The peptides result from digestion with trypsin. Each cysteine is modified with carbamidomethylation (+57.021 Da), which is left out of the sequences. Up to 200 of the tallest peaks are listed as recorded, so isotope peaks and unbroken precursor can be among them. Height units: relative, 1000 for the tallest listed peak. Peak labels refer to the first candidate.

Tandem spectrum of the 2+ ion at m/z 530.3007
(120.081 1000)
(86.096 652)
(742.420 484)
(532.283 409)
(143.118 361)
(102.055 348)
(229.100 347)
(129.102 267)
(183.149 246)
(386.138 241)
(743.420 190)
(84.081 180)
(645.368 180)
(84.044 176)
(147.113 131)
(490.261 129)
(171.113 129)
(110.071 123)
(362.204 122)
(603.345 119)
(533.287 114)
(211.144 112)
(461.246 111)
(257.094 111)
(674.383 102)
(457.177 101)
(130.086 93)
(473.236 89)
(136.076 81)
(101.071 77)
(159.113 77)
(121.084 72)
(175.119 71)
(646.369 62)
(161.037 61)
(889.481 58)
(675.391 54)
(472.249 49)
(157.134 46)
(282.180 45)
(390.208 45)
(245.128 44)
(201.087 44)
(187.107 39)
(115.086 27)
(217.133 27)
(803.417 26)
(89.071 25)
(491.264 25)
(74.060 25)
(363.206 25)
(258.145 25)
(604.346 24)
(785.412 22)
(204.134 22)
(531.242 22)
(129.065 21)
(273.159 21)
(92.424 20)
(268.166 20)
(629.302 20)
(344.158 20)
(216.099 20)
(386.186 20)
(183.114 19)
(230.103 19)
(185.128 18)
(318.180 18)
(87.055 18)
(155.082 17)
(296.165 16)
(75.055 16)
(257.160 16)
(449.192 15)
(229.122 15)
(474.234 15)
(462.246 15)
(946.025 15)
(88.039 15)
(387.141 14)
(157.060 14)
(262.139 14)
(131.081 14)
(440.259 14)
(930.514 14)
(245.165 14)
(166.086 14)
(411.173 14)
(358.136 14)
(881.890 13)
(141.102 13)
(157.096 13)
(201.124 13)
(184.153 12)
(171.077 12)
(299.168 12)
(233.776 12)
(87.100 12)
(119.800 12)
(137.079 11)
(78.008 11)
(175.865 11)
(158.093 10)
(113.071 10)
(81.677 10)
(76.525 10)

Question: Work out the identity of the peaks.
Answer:
y1 +R: 175.119
y3 +SQ: 390.208
y4 +A: 461.246
y5 +A: 532.283
y6 +I: 645.368
y7 +P: 742.420
y8 +F: 889.481
b2 +GI: 171.113
b3 +F: 318.180
y1-NH3: 158.093
a2: 143.118
int IA-CO: 157.134
int PI-CO: 183.149
int IA: 185.128
int PI: 211.144
int SQ: 216.099
int FP-CO: 217.133
int FP: 245.128
int PIA: 282.180
Imm-Q-NH3: 84.044
Imm-L/I: 86.096
Imm-Q: 101.071
Imm-F: 120.081
Imm-L/I 13C: 87.100
Imm-F 13C: 121.084
int PI-CO 13C: 184.153
y4 13C: 462.246
y5 13C: 533.287
y6 13C: 646.369
y7 13C: 743.420

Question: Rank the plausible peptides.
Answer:
1. GIFPIAASQR	almost certain